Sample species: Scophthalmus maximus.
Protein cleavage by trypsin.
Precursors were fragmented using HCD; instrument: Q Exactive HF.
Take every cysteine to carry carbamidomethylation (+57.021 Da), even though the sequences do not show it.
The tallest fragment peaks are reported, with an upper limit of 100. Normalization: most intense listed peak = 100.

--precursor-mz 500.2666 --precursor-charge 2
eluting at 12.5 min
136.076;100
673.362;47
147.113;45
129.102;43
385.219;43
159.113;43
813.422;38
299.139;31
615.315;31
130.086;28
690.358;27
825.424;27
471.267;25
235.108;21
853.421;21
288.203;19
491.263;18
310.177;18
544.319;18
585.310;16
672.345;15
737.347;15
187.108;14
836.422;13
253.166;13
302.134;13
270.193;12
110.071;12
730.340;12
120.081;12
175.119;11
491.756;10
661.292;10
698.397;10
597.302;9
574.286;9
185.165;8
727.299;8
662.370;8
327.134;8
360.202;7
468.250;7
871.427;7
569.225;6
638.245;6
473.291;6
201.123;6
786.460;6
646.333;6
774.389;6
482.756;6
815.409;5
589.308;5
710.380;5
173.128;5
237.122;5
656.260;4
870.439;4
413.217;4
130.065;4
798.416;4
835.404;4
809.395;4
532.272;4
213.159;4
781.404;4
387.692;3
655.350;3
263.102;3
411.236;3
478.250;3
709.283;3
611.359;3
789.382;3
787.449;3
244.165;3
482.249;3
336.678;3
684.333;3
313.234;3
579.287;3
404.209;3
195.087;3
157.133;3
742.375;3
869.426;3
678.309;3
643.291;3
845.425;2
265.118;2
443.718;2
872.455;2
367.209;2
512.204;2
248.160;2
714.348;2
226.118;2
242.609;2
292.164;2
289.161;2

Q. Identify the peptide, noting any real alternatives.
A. {"LRDFGTYK": "99%"}

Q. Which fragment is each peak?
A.
Imm-Y: 136.08
y(1): 147.11
y(1)-18: 129.10
b(3): 385.22
y(5): 615.32
y(1)-17: 130.09
b(6): 690.36
a(7): 825.42
b(7): 853.42
parent-18^2+: 491.26
y(2): 310.18
b(6)-18: 672.35
b(2)-17: 253.17
b(2): 270.19
y(6): 730.34
Imm-F: 120.08
parent-17^2+: 491.76
y(5)-18: 597.30
y(4): 468.25
b(5): 589.31
b(7)-18: 835.40
b(6)-18^2+: 336.68
b(3)-18: 367.21
y(2)-18: 292.16
Looks chimeric with: YYEALANR (2+, m/z 500.25): y(1) 175.12, y(2) 289.16, b(2) 327.13, y(3) 360.20, y(5) 544.32, y(6) 673.36, y(7) 836.42